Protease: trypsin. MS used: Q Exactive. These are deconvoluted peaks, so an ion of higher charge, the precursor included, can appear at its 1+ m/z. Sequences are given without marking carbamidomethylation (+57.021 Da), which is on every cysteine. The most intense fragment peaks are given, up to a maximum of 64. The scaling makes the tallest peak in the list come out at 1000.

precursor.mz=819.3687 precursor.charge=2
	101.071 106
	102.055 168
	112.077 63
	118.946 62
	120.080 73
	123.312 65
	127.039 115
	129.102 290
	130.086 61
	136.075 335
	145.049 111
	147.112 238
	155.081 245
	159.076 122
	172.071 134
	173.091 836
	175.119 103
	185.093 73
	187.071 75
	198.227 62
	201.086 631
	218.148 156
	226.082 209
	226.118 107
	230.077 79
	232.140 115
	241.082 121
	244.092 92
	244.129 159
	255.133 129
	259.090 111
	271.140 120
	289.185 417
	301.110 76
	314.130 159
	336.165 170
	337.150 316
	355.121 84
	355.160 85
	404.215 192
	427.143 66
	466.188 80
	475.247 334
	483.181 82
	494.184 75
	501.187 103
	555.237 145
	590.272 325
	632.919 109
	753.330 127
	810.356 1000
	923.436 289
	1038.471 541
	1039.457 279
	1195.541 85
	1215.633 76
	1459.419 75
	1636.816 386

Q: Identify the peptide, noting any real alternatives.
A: {"AEENGVDLGYDADAAK": "firm, 99%"}

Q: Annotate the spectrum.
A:
mz,ion
810.36,y8
173.09,a2
201.09,b2
1038.47,y10
289.19,y3
136.08,imm. Y
475.25,y5
590.27,y6
129.10,y1-H2O
923.44,y9
147.11,y1
226.08,EN-H2O internal
404.22,y4
102.06,imm. E
218.15,y2
172.07,NG internal
753.33,y7
159.08,DA-CO internal
241.08,EE-H2O internal
271.14,NGV internal
259.09,EE internal
501.19,b5
244.09,EN internal
483.18,b5-H2O
301.11,ENG internal
187.07,DA internal
427.14,b4-NH3
130.09,y1-NH3

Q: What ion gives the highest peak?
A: Ion y8 is the peak at m/z 810.356: the last 8 residues (GYDADAAK), charge 1+.

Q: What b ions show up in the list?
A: b2 and b5.

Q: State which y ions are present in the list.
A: y1, y2, y3, y4, y5, y6, y7, y8, y9 and y10.

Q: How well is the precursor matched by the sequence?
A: The m/z calculates to 819.3681, so the error is +0.7 ppm.